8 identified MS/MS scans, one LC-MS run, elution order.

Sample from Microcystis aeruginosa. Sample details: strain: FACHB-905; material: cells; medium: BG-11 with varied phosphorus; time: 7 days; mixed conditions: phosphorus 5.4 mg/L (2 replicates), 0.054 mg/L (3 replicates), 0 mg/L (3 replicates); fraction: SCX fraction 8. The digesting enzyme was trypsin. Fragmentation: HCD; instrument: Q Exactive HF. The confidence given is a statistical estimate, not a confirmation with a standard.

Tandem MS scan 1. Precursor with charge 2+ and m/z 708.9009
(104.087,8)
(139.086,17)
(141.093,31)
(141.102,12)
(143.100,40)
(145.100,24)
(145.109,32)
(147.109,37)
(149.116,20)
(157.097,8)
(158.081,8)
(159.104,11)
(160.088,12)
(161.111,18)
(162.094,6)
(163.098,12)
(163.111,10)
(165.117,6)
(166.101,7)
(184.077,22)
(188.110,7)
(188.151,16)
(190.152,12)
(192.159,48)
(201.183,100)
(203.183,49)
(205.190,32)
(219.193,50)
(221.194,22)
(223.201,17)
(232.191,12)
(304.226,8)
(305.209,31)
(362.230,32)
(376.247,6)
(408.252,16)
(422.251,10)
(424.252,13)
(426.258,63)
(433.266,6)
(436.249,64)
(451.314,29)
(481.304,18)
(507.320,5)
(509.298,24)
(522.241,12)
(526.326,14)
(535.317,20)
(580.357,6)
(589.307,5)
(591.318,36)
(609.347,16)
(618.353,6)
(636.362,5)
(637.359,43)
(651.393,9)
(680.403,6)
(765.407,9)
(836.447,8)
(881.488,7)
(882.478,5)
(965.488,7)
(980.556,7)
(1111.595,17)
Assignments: 451.314 is y1, 580.357 is y2, 651.393 is y3, 881.488 is y5, 980.556 is y6, 436.249 is b1, 535.317 is b2, 636.362 is b3, 765.407 is b4, 836.447 is b5, 965.488 is b6, 618.353 is b3-H2O, 408.252 is a1, 507.320 is a2, 305.209 is intact tag
Best match: (itraq8)-MVTEAEK(itraq8) isolated at M+1
Assignment confidence: secure, 99%
Organism: Microcystis aeruginosa
Neutral mass: 1415.787 Da (M+1 peak)

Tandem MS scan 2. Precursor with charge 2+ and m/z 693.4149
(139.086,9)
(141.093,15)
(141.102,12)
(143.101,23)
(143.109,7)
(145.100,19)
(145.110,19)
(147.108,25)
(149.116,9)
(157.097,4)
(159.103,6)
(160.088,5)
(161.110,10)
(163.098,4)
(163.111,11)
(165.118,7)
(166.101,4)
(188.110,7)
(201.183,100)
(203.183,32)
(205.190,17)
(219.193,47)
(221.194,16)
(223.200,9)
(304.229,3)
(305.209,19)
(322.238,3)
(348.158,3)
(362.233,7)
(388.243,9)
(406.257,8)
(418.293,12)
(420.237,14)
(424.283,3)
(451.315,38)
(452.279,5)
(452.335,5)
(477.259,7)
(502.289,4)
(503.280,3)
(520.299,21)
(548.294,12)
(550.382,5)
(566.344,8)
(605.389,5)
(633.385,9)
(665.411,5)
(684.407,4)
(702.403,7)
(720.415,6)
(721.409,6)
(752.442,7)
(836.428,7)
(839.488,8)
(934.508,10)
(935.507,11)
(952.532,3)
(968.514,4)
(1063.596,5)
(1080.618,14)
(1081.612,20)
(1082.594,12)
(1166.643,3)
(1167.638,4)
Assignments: 451.315 is y1, 566.344 is y2, 665.411 is y3, 752.442 is y4, 406.257 is b1, 520.299 is b2, 633.385 is b3, 720.415 is b4, 934.508 is b6, 502.289 is b2-H2O, 503.280 is b2-NH3, 702.403 is b4-H2O, 605.389 is a3, 684.407 is precursor-NH3++, 305.209 is intact tag, 935.507 is b6 M+1
Best match: (itraq8)-TNLSVDK(itraq8) isolated at M+1
Assignment confidence: secure, 99%
Organism: Microcystis aeruginosa
Neutral mass: 1384.815 Da (M+1 peak)

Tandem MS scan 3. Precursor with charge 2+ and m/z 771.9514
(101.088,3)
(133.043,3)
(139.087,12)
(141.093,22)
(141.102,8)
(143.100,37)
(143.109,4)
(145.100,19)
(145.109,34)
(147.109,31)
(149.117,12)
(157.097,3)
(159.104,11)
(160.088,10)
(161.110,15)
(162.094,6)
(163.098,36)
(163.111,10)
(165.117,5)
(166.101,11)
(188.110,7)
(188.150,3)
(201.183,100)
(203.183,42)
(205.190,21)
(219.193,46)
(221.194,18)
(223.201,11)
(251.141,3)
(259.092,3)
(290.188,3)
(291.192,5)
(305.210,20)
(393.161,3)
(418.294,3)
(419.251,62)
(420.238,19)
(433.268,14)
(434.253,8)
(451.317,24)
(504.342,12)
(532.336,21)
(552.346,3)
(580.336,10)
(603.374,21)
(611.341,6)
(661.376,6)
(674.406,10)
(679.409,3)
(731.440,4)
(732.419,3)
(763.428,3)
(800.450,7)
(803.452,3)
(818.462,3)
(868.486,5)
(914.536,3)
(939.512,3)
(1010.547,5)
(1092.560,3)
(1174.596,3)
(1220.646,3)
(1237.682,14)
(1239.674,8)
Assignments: 451.317 is y1, 611.341 is y2, 868.486 is y5, 939.512 is y6, 1010.547 is y7, 419.251 is b1, 532.336 is b2, 603.374 is b3, 674.406 is b4, 731.440 is b5, 818.462 is b6, 800.450 is b6-H2O, 914.536 is b7-NH3, 504.342 is a2, 133.043 is immonium C(cam), 305.210 is intact tag
Best match: (itraq8)-NIAAGSLC(cam)K(itraq8) isolated at M+1
Assignment confidence: secure, 99%
Organism: Microcystis aeruginosa
Neutral mass: 1541.888 Da (M+1 peak)

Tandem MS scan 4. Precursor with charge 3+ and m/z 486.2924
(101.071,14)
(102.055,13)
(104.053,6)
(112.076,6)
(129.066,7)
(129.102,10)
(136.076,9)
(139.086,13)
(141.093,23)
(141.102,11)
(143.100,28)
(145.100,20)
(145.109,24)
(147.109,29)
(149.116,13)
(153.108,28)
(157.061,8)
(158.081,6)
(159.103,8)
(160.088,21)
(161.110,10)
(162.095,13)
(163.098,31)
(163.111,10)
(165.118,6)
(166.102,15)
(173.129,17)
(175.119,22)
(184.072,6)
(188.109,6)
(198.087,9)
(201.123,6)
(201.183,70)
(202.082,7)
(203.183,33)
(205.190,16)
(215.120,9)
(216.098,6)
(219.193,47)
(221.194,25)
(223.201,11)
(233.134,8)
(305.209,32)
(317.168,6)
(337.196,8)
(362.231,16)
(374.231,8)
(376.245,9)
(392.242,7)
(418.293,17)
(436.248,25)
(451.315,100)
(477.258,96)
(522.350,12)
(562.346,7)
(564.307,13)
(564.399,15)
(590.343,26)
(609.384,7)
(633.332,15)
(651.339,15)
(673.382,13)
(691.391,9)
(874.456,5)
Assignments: 451.315 is y1, 564.399 is y2, 362.231 is b1, 477.258 is b2, 590.343 is b3, 691.391 is b4, 374.231 is y4-H2O++, 673.382 is b4-H2O, 874.456 is b6-H2O, 562.346 is a3, 305.209 is intact tag
Best match: (itraq8)-GDLTNSLK(itraq8) isolated at M+1
Assignment confidence: secure, 99%
Organism: Microcystis aeruginosa
Neutral mass: 1455.855 Da (M+1 peak)

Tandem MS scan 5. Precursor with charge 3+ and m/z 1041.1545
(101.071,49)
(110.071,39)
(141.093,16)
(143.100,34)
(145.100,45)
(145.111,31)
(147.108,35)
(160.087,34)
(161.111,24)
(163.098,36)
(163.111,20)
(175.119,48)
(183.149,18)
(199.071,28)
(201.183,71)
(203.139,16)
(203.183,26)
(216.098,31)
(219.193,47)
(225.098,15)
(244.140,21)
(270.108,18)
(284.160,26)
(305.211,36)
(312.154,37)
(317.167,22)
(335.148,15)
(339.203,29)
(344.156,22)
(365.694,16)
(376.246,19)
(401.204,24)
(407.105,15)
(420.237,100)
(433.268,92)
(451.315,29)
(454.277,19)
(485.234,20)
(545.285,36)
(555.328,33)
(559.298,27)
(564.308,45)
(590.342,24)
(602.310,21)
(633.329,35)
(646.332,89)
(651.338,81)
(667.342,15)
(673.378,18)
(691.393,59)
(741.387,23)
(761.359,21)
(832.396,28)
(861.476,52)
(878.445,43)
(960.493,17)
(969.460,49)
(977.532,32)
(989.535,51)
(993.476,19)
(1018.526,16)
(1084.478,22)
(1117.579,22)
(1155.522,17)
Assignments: 175.119 is y1, 335.148 is y2, 545.285 is y4, 646.332 is y5, 761.359 is y6, 832.396 is y7, 969.460 is y8, 485.234 is y8++, 1084.478 is y9, 1155.522 is y10, 433.268 is b1, 564.308 is b2, 651.338 is b3, 861.476 is b5, 989.535 is b6, 1117.579 is b7, 633.329 is b3-H2O, 339.203 is internal PLQ, 344.156 is internal QQS, 101.071 is immonium Q, 110.071 is immonium H, 305.211 is intact tag
Best match: (itraq8)-QMSPLQQSQVM(ox)C(cam)DLAN(deam)HADTPIC(cam)R
Assignment confidence: secure, 98%
Organism: Microcystis aeruginosa
Neutral mass: 3120.442 Da

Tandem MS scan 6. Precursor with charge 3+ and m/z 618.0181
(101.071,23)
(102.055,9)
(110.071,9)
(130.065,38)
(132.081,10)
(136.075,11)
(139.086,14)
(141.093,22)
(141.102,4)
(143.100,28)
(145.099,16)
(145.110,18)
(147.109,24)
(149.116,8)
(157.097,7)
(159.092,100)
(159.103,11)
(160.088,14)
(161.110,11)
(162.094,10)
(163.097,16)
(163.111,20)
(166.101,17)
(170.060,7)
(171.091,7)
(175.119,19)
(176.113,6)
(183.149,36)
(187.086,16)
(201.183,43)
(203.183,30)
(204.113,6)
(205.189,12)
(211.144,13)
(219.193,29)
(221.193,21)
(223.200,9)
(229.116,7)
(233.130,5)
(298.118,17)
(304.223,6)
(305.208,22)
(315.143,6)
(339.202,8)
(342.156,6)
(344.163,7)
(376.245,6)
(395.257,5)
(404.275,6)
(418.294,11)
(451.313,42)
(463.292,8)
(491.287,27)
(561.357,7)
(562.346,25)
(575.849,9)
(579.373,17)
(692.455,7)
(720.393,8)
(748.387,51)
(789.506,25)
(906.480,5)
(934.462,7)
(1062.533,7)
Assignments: 451.313 is y1, 579.373 is y2, 692.455 is y3, 789.506 is y4, 395.257 is y4++, 491.287 is b1, 748.387 is b3, 934.462 is b4, 561.357 is y2-H2O, 562.346 is y2-NH3, 463.292 is a1, 720.393 is a3, 339.202 is internal QPL, 101.071 is immonium Q, 102.055 is immonium E, 159.092 is immonium W, 305.208 is intact tag
Best match: (itraq8)-WQEWQPLQK(itraq8) isolated at M+1
Assignment confidence: secure, 99%
Organism: Microcystis aeruginosa
Neutral mass: 1851.032 Da (M+1 peak)

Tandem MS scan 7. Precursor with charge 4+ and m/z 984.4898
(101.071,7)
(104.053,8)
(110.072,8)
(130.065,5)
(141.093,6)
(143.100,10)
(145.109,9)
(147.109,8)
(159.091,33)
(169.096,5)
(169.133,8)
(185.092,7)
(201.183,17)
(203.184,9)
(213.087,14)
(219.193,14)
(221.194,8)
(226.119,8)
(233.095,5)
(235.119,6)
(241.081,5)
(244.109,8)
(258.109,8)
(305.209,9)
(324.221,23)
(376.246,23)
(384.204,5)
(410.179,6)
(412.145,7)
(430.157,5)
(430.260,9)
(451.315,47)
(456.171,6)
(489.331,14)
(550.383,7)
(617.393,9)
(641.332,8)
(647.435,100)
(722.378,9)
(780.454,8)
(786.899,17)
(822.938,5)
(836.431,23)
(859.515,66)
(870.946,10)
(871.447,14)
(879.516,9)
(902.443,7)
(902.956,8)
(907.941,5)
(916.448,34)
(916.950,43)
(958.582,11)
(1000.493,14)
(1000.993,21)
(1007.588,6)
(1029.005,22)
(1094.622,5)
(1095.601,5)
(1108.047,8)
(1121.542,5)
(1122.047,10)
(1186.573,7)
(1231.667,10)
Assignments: 451.315 is y1, 550.383 is y2, 647.435 is y3, 324.221 is y3++, 859.515 is y5, 430.260 is y5++, 958.582 is y6, 1186.573 is y29+++, 376.246 is b1, 489.331 is b2, 617.393 is b3, 780.454 is b4, 879.516 is b5, 1007.588 is b6, 1094.622 is b7, 1231.667 is b8, 722.378 is b10++, 786.899 is b11++, 836.431 is b12++, 916.448 is b13++, 1000.493 is b15++, 1029.005 is b16++, 1122.047 is b17++, 907.941 is b13-NH3++, 169.096 is internal PA, 185.092 is internal PD-CO, 213.087 is internal PD, 226.119 is internal PAG, 233.095 is internal TM, 235.119 is internal HP, 258.109 is internal QE, 430.157 is internal QEGD, 101.071 is immonium Q, 104.053 is immonium M, 110.072 is immonium H, 159.091 is immonium W, 305.209 is intact tag, 916.950 is b13++ M+1, 1000.993 is b15++ M+1
Best match: (itraq8)-AIQYVQSHPDEVC(cam)PAGWQEGDATMVPDPVK(itraq8) isolated at M+2
Assignment confidence: probable, 95%
Organism: Microcystis aeruginosa
Neutral mass: 3933.930 Da (M+2 peak)

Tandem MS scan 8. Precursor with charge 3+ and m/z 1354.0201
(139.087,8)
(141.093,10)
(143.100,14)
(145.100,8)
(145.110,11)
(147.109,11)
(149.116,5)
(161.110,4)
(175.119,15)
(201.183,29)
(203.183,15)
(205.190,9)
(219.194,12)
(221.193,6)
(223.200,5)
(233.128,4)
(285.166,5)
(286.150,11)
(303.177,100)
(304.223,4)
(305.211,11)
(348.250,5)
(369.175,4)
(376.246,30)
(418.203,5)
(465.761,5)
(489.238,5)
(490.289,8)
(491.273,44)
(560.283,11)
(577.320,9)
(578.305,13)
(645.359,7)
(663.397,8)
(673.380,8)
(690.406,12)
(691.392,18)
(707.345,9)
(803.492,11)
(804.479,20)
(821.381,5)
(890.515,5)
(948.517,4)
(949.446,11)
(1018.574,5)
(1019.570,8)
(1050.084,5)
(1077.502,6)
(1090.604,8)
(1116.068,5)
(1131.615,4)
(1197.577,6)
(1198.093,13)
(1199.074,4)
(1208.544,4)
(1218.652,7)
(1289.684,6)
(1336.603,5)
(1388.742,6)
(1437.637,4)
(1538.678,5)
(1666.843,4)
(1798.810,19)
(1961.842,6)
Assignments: 175.119 is y1, 303.177 is y2, 418.203 is y3, 489.238 is y4, 560.283 is y5, 707.345 is y6, 821.381 is y7, 949.446 is y9, 1077.502 is y10, 1208.544 is y11, 1336.603 is y12, 1437.637 is y13, 1538.678 is y14, 1798.810 is y16, 1961.842 is y17, 1197.577 is y18++, 376.246 is b1, 491.273 is b2, 578.305 is b3, 691.392 is b4, 804.479 is b5, 948.517 is b7, 1019.570 is b8, 1090.604 is b9, 1218.652 is b10, 1289.684 is b11, 1388.742 is b12, 285.166 is y2-H2O, 286.150 is y2-NH3, 673.380 is b4-H2O, 348.250 is a1, 663.397 is a4, 305.211 is intact tag
Best match: (itraq8)-AN(deam)SLISGAAQAVYNK(itraq8)YPYTTQMQGANFAADQR isolated at M+1
Assignment confidence: probable, 90%
Organism: Microcystis aeruginosa
Neutral mass: 4059.038 Da (M+1 peak)